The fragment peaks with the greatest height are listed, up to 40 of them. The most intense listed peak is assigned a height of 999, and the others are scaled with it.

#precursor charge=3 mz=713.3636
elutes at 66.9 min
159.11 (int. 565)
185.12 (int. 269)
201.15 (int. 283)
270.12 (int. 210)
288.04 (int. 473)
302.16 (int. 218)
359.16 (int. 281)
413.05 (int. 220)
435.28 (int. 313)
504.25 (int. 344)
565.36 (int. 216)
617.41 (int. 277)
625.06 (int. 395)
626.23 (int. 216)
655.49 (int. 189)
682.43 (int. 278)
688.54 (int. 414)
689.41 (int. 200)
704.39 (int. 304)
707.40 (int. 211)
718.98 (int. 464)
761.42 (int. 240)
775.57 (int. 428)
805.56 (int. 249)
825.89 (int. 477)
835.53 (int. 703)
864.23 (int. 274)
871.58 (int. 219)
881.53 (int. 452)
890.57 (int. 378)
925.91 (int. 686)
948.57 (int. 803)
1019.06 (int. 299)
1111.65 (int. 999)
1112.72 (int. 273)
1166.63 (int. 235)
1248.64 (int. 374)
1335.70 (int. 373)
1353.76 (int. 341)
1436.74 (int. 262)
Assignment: TGEAETITSHYLFALGVYR[Label:13C(6)15N(4)], very strong
Formula: C91[13C]6H146N20[15N]4O30
Monoisotopic mass: 2137.0719 Da
Cleavages seen: 16 of 18
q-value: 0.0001
Source protein: ER lumen protein-retaining receptor 1 (KDELR1, P24390)
Explained peaks:
- 159.11: b2
- 185.12: y1
- 270.12: b3-H2O
- 288.04: b3
- 359.16: b4
- 504.25: y4
- 617.41: y5
- 625.06: y10^2+
- 688.54: y6
- 689.41: y6 isotope
- 707.40: parent-H2O^3+
- 718.98: y12^2+
- 761.42: b14^2+
- 775.57: y13^2+
- 825.89: y14^2+
- 835.53: y7
- 890.57: y15^2+
- 925.91: y16^2+
- 948.57: y8
- 1019.06: y18^2+
- 1111.65: y9
- 1112.72: y9 isotope
- 1248.64: y10
- 1335.70: y11
- 1436.74: y12

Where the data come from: The sample material stems from Homo sapiens. The study maps the human mitochondrial TOM complex interactome and identifies TRABD as a new interactor. In this dataset, HEK293 cells were treated with TRABD siRNA or non-targeting siRNA, SILAC labelled, and lysates were mixed to measure the effect of TRABD knockdown on the cellular proteome, in four biological replicates with a label switch. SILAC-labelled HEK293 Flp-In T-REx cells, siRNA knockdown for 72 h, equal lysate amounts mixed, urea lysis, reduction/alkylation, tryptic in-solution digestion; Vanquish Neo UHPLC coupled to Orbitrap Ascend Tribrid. Sample details: strain: HEK293 Flp-In T-REx; material: whole cell lysate; medium: SILAC DMEM high glucose with 10% dialyzed FBS; time: 72 h after siRNA transfection; silac mix: TRABD siRNA versus non-targeting siRNA. Proteolysis was carried out with trypsin. Mass spectrometer: Orbitrap Ascend. Fragmentation method: HCD. Fragment masses are of low resolution, good to about 0.5 m/z.